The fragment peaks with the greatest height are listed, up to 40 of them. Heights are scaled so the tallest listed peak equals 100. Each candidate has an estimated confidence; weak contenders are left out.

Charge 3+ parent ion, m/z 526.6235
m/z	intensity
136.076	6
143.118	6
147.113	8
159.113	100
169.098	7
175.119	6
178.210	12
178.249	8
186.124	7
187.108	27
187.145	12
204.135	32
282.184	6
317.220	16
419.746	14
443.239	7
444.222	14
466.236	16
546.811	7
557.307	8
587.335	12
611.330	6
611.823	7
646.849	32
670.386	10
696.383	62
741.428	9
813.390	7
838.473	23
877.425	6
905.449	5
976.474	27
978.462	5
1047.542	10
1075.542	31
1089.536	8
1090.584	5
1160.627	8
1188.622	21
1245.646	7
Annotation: 147.113: y1 +K; 204.135: y2 +G; 317.220: y3 +I; 159.113: y3^2; 546.811: y9^2; 611.330: y10^2 +E; 646.849: y11^2 +A; 696.383: y12^2 +V; 187.108: b2 +SV; 186.124: y2-H2O; 169.098: b2-H2O; 136.076: Y immonium
Peptide call: SVVAELRDEYVIGK [99%]
Chemical formula: C70H116N18O23
Theoretical neutral mass: 1576.8461 Da
Share of listed intensity explained: 50%
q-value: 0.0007
From protein: Uncharacterized protein (I4F81_001190, A0ACC3BLG3)

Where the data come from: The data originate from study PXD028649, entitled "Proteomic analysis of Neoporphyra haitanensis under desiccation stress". Taxonomy: Pyropia haitanensis. Sample conditions: material: thalli; treatment: desiccation to 5% relative water content. Digest: trypsin. Precursors were fragmented using HCD; instrument: Orbitrap Fusion Lumos.